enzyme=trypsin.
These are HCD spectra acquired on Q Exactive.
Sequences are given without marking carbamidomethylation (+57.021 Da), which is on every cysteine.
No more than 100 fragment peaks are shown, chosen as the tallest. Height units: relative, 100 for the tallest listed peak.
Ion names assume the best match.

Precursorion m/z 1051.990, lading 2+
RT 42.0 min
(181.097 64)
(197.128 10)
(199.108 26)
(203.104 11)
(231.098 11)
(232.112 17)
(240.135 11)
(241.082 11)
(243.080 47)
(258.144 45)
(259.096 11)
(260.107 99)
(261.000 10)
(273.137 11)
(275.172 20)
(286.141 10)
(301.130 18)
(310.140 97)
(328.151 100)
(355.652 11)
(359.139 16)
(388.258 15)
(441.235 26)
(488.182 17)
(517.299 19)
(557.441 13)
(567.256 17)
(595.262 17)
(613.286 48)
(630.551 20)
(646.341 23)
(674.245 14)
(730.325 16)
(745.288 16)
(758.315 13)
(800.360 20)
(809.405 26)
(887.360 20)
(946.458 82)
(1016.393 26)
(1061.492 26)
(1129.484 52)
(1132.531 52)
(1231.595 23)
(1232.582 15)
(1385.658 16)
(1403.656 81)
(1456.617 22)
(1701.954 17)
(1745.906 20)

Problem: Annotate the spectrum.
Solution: [(232.112, "a2"), (258.144, "y2-17"), (260.107, "b2"), (275.172, "y2"), (286.141, "int LGD"), (310.140, "int PTE-18"), (328.151, "int PTE"), (359.139, "int CPT"), (388.258, "y3"), (441.235, "int PTEL"), (488.182, "int CPTE"), (517.299, "y4"), (613.286, "int PTELGD"), (646.341, "y5"), (809.405, "y6"), (946.458, "y7"), (1061.492, "y8"), (1132.531, "y9"), (1231.595, "y10"), (1403.656, "y12")]

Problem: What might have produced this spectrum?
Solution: VCPTELGDVADHYEELQK [almost certain]